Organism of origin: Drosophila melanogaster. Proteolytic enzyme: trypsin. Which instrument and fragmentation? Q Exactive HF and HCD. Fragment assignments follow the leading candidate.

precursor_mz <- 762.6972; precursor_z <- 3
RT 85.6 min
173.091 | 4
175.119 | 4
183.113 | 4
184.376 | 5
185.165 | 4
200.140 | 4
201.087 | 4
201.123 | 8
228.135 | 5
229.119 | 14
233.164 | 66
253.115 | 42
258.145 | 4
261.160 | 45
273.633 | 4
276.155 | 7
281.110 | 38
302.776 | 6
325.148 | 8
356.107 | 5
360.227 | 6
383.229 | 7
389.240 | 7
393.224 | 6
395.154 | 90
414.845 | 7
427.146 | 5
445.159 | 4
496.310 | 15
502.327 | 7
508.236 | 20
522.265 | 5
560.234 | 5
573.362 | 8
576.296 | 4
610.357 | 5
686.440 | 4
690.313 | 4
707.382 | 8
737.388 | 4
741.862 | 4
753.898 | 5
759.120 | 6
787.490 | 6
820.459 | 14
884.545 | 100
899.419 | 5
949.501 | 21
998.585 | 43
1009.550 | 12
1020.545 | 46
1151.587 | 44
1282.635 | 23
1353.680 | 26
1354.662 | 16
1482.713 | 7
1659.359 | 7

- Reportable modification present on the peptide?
  Yes, list carbamidomethylation on K15.

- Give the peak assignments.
  175.119 = y1, 233.164 = a2, 261.160 = b2, 360.227 = b3, 393.224 = y3, 445.159 = EEDA internal, 522.265 = y4, 576.296 = y9²⁺, 707.382 = y5, 741.862 = y12²⁺, 820.459 = y6, 899.419 = y15²⁺, 949.501 = y7, 1020.545 = y8, 1151.587 = y9, 1282.635 = y10, 1353.680 = y11, 1482.713 = y12

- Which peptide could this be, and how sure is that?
  FLVEEDAEAMMAELK(+57.02)EAFR (90%)